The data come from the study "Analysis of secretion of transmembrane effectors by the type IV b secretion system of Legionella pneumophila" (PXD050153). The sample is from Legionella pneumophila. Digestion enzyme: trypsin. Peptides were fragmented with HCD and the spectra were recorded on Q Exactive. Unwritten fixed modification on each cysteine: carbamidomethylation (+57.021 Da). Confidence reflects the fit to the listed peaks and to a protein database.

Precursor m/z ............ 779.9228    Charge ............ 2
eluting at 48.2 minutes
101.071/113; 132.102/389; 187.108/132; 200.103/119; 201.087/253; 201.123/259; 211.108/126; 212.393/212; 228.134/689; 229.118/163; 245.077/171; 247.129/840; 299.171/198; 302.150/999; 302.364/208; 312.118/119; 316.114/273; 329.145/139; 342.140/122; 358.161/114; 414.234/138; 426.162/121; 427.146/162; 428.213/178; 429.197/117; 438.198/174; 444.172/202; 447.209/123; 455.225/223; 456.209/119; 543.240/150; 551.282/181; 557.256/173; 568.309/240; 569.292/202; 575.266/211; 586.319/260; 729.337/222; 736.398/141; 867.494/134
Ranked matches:
  LNSGTIISVVQAEDL, probability 0.90
Modifications: none
Error: +3.9 ppm
Share of listed intensity explained: 69%
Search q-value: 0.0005
Termini: one end was not made by the enzyme
Fragment ions: 101.07 Imm-Q, 132.10 y1, 187.11 SV internal, 200.10 QA internal, 201.09 AE internal, 201.12 IS internal, 211.11 b2-NH3, 228.13 b2, 229.12 y2-H2O, 245.08 ED internal, 247.13 y2, 299.17 VQA internal, 316.11 AED internal, 329.15 QAE internal, 358.16 y3-H2O, 414.23 SVVQ internal, 428.21 VQAE internal, 429.20 y4-H2O, 444.17 QAED internal, 447.21 y4, 455.23 b5-H2O, 456.21 b5-NH3, 557.26 y5-H2O, 568.31 b6-H2O, 569.29 b6-NH3, 575.27 y5, 586.32 b6, 867.49 b9-H2O